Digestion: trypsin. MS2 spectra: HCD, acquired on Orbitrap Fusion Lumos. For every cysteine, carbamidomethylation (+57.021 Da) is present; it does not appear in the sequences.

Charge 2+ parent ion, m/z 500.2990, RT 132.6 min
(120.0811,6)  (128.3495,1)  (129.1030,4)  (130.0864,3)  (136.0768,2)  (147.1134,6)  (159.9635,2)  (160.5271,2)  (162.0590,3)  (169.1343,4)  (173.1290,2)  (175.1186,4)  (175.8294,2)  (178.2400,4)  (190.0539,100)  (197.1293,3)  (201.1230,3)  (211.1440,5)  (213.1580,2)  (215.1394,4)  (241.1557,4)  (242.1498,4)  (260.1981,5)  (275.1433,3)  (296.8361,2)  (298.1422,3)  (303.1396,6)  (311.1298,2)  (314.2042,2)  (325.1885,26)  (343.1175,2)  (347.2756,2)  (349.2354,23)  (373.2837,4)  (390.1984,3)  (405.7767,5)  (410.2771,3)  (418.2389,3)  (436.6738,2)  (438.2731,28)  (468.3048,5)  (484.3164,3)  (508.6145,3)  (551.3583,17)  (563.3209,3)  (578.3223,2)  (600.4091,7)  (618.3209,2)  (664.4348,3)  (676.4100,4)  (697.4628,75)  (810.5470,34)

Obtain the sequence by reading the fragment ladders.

The 2+ precursor at m/z 500.2990 corresponds to a neutral mass of 998.583 Da.

y ladder (C-terminus first), start = water + proton (19.018):
y1 147.1134: +128.0956 = K
y2 260.1981: +113.0847 = L/I
y3 373.2837: +113.0856 = L/I
y5 600.4091: +227.1254 = perhaps A + R, or L/I + N, or Q + V (order unknown)
y6 697.4628: +97.0537 = P
y7 810.5470: +113.0842 = L/I
Subtracting the last y ion from MH+: 189.04 = M(+15.99) with the terminal +42.01

b ions read from the N-terminal end; the starting point is a proton (1.007):
b1 190.0539: +189.0466 = M(+15.99) with the terminal +42.01
b2 303.1396: +113.0857 = L/I

From these steps alone: [Acetyl]-M[Oxidation]LP(227.1254 Da)LLK. Each L may be isoleucine.

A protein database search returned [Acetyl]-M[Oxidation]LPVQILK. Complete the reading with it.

- VQ: calculated 227.127, observed 227.1254
Its calculated mass is 998.583 Da, and the precursor gives 998.583.

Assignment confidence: 0.99
Annotation:
- 147.1134: y1
- 260.1981: y2
- 373.2837: y3
- 600.4091: y5
- 697.4628: y6
- 349.2354: y6^2
- 810.5470: y7
- 405.7767: y7^2
- 190.0539: b1
- 303.1396: b2
- 129.1030: y1-H2O
- 130.0864: y1-NH3
- 484.3164: y4-NH3
- 563.3209: b5-CH4SO
- 676.4100: b6-CH4SO
- 162.0590: a1
- 275.1433: a2
- 468.3048: p-CH4SO^2
- 169.1343: int(PV-CO)
- 197.1293: int(PV)
- 211.1440: int(LP)
- 242.1498: int(QI)
- 325.1885: int(PVQ)
- 438.2731: int(LPVQ)
- 551.3583: int(PVQIL)